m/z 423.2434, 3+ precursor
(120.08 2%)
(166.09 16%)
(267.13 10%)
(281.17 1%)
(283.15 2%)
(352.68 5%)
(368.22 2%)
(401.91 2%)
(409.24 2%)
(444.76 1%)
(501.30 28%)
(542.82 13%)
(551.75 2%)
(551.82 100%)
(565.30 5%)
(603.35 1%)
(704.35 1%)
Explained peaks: y1 +F 166.09, y2 +T 267.13, b8(2+) 409.24, b9(2+) +A 444.76, b10(2+) +I 501.30, b11(2+) +T 551.82, y6-18 603.35, b11-18(2+) 542.82, imm(F) 120.08
Candidate: GRFGTKGLAITF
Est. probability: 0.90
Mods: none
Molecular formula: C59H94N16O15
Bond coverage: 4 of 11
Neutral mass: 1266.708 Da
Residues whose order the peaks leave open: G1-L8

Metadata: The sample originates from Homo sapiens. Sample conditions: material: CD34-enriched hematopoietic progenitor cells from mobilized blood; clinical group: benign (no hematological malignancy); extract: HLA class I peptides (W6/32 immunoaffinity); method: nano-LC-MS/MS, Orbitrap Fusion Lumos, CID, positive. Proteolytic digestion was not part of the sample preparation. Frag. method: CID.